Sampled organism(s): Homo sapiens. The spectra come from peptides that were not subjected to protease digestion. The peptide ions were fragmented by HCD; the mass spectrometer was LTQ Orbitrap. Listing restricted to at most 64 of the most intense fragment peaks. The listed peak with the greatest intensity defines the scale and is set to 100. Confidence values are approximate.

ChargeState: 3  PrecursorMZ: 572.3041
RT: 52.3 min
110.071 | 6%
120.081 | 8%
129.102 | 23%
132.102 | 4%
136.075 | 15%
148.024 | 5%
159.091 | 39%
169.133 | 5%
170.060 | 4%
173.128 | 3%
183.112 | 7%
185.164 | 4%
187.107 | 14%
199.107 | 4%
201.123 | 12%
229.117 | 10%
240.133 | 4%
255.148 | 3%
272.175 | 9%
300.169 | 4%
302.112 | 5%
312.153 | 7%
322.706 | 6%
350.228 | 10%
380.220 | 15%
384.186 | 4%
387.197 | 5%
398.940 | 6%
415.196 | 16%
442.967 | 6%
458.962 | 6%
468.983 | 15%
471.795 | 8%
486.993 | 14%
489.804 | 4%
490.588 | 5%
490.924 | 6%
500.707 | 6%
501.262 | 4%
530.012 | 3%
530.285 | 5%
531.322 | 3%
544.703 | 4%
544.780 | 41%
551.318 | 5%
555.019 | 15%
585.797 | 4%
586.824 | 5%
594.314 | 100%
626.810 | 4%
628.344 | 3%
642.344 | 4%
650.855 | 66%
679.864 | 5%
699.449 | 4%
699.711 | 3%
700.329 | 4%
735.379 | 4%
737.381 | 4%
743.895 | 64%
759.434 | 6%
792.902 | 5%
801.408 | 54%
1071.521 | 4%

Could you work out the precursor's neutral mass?
That works out to 1713.890 Da: (m/z − 1.00728) × 3.

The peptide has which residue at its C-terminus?
The residue is glutamine (Q).

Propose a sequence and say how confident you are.
IDWLVSNQSVRNRQ
How sure: high, 99%

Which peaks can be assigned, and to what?
159.091 [W immonium] | 187.107 [int(VS)] | 201.123 [a2] | 229.117 [b2] | 272.175 [int(WL-CO)] | 300.169 [int(WL)] | 302.112 [int(DW)] | 415.196 [b3] | 501.262 [y8^2] | 544.780 [y9^2] | 585.797 [y10-NH3^2] | 594.314 [y10^2] | 642.344 [y11-NH3^2] | 650.855 [y11^2] | 735.379 [y12-NH3^2] | 743.895 [y12^2] | 792.902 [y13-NH3^2] | 801.408 [y13^2] | 1071.521 [y9-NH3]